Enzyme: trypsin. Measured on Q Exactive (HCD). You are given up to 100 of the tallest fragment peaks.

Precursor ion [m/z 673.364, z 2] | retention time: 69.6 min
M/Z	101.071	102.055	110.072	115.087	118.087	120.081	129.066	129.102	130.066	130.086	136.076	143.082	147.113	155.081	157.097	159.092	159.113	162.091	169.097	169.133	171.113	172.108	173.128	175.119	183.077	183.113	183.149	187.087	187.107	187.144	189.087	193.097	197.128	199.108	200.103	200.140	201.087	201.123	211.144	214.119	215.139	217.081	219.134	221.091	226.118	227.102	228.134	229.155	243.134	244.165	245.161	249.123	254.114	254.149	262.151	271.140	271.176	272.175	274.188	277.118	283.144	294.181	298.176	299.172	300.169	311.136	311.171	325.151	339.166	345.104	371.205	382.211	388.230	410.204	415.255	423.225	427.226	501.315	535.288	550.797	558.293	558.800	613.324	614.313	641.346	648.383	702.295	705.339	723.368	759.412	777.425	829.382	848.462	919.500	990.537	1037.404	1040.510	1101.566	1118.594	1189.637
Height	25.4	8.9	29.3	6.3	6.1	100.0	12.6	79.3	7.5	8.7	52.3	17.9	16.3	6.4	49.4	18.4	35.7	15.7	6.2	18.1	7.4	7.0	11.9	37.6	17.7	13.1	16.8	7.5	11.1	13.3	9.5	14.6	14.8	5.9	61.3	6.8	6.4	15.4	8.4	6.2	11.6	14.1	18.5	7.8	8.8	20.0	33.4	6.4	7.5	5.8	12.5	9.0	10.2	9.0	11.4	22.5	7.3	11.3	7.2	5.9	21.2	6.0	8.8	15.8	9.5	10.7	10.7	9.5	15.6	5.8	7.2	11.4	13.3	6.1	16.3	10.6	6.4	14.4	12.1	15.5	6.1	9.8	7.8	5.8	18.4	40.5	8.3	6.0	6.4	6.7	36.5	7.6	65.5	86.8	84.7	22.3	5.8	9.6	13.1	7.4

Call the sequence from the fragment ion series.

The precursor ion at m/z 673.364 carries charge 2+, so its neutral mass is 1344.713 Da.

y-ion ladder, read starting at the C-terminus, from H2O plus a proton (19.018):
y1 175.119: +156.101 = R
y2 274.188: +99.069 = V
y3 388.230: +114.042 = N
y4 501.315: +113.085 = L/I
y5 648.383: +147.068 = F
y6 777.425: +129.042 = E
y7 848.462: +71.037 = A
y8 919.500: +71.038 = A
y9 990.537: +71.037 = A
y10 1118.594: +128.057 = Q
y11 1189.637: +71.043 = A
Going from the last y ion to the whole peptide (MH+): 156.08 = maybe R, or G + V; order not shown

From the N-terminus, the b series, with one proton (1.007) as its origin:
b ion 157.097: +156.090 = maybe R, or G + V; order not shown
b ion 228.134: +71.037 = A
b ion 427.226: +199.092 = maybe A + Q; order not shown

The steps fix <156.090>AQAAAEFLNVR, where a mass stands for residues that they leave open. L = Leu or Ile.

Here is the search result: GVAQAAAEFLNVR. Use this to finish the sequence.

The gap of 156.090 is GV, calculated 156.090.
Its calculated mass is 1344.715 Da, and the precursor gives 1344.713.

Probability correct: 0.99
Matched peaks:
101.071	imm(Q)
102.055	imm(E)
115.087	internal-AA-28
120.081	imm(F)
129.102	a2
143.082	internal-AA
157.097	b2
171.113	internal-VA
172.108	internal-AQ-28
175.119	y1
183.077	internal-AE-18
200.103	internal-AQ
200.140	a3
201.087	internal-AE
214.119	internal-NV
228.134	b3
249.123	internal-EF-28
271.140	internal-AQA
274.188	y2
277.118	internal-EF
299.172	internal-VAQ
339.166	b4-17
371.205	y3-17
388.230	y3
410.204	b5-17
427.226	b5
501.315	y4
550.797	y10-18^2
648.383	y5
759.412	y6-18
777.425	y6
848.462	y7
919.500	y8
990.537	y9
1101.566	y10-17
1118.594	y10
1189.637	y11